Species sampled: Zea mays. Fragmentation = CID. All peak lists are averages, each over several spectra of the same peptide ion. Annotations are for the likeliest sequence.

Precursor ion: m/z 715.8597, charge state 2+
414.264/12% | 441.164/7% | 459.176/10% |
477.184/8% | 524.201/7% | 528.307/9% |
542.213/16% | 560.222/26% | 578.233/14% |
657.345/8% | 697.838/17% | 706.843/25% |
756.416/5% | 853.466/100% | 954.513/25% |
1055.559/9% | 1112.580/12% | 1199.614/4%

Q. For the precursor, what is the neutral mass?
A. 1429.705 Da, i.e. (m/z − 1.00728) × 2.

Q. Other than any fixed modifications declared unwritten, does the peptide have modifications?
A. No modifications to list.

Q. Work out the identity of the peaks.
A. 414.264 [y4] | 528.307 [y5] | 657.345 [y6] | 756.416 [y7] | 853.466 [y8] | 954.513 [y9] | 1055.559 [y10] | 1112.580 [y11] | 1199.614 [y12] | 477.184 [b6] | 578.233 [b7] | 459.176 [b6-H2O] | 560.222 [b7-H2O] | 706.843 [prec-H2O 2+]

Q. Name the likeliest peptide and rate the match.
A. GSSSGTTPVENPVAK - 99%

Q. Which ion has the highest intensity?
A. m/z: 853.466 | Ion: y8 | Description: the last 8 residues (PVENPVAK), charge 1+

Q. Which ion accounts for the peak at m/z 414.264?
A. m/z 414.264 represents y4, namely the last 4 residues (PVAK), charge 1+.

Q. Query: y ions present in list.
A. y4, y5, y6, y7, y8, y9, y10, y11 and y12.